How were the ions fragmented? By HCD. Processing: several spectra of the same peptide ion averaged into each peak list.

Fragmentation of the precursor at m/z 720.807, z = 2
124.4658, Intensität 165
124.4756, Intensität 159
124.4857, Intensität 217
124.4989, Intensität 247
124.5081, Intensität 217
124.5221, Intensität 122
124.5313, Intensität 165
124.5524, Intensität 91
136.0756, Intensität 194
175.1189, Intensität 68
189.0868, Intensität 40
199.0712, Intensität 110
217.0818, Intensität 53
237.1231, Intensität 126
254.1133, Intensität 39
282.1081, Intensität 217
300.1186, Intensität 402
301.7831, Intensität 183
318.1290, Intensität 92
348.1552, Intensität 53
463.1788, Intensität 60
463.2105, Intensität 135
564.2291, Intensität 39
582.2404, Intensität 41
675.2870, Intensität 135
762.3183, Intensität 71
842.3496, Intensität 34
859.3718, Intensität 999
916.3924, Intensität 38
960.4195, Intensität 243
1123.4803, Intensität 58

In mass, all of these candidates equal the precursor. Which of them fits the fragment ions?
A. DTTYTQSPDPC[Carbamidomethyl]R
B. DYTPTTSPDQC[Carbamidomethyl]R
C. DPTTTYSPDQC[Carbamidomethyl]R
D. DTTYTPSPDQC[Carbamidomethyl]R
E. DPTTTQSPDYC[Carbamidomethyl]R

D
The number of matched b and y ions is 7 for A, 4 for B, 5 for C, 10 for D and 3 for E.

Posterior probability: 99%
Fragment annotation:
136.0756: immonium Y
175.1189: y1
189.0868: a2
199.0712: b2-H2O
217.0818: b2
300.1186: b3-H2O
318.1290: b3
463.1788: b4-H2O
463.2105: y3
564.2291: b5-H2O
582.2404: b5
675.2870: y5
762.3183: y6
842.3496: y7-NH3
859.3718: y7
960.4195: y8
1123.4803: y9